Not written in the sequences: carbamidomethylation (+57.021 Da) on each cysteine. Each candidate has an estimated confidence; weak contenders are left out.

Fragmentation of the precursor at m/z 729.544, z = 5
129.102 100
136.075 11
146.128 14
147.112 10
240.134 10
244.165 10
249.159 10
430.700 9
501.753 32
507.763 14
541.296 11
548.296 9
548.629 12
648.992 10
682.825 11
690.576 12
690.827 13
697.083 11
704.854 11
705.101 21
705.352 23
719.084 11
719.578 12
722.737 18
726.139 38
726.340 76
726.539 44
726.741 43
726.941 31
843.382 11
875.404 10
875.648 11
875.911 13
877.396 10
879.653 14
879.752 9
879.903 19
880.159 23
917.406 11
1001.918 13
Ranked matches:
* KQQEKEDKDEKKKGEDEDKGPPCGPVNCNEK - 0.60
* something else - 0.40
Measured neutral mass: 3642.684 Da
Peak assignments: 147.112 = y1, 430.700 = y7²⁺, 917.406 = y8, 877.396 = y23³⁺, 507.763 = b8²⁺, 548.296 = b13³⁺, 129.102 = y1-H2O, 240.134 = b2-NH3, 726.139 = precursor-NH3⁵⁺, 548.629 = b13³⁺ M+1, 726.340 = precursor-NH3⁵⁺ M+1, 726.539 = precursor-NH3⁵⁺ M+2, 726.741 = precursor-NH3⁵⁺ M+3

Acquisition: The sample was sourced from Homo sapiens. Recorded for this sample: method: strong cation exchange fractionation; extract: strong cation exchange peptide fraction; fraction: SCX fraction 5. The protease here was trypsin. Fragmentation = HCD.